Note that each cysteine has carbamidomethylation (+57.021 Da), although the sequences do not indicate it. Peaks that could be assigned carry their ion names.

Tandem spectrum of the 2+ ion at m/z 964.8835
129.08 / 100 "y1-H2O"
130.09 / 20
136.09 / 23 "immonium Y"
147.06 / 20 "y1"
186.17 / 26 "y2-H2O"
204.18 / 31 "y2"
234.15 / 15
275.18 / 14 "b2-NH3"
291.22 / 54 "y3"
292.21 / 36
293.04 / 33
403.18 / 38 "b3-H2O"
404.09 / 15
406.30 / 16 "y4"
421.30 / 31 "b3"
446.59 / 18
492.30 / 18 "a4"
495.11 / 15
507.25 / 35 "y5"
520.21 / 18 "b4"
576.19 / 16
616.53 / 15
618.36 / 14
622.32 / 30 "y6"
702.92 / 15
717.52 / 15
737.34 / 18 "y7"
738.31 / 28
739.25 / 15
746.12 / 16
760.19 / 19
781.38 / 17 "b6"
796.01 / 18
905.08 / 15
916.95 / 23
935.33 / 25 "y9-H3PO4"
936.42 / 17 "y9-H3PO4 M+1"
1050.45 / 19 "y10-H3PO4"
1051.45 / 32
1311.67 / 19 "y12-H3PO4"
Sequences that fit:
* KYEVNFDT[Phospho]DDDTDSGK (prob. 0.99)
Modified residues: phosphorylation on T8
Calculated monoisotopic mass: 1927.7361 Da
Bonds covered: 10 of 15
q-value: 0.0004
Protein: Protein BCP1 (BCP1, Q06338)
Protein positions: 198-213
Order taken from the database: K1-E3, N5-F6, D7-D9

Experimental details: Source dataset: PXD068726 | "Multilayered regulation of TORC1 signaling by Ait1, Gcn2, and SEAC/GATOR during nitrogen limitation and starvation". The sample originates from Saccharomyces cerevisiae. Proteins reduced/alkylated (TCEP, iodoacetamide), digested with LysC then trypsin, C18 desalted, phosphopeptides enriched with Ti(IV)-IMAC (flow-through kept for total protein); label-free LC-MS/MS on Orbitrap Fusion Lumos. Cleaved with trypsin. Instrument for these spectra: Orbitrap Fusion Lumos. Expect fragment mass errors of up to 0.5 m/z.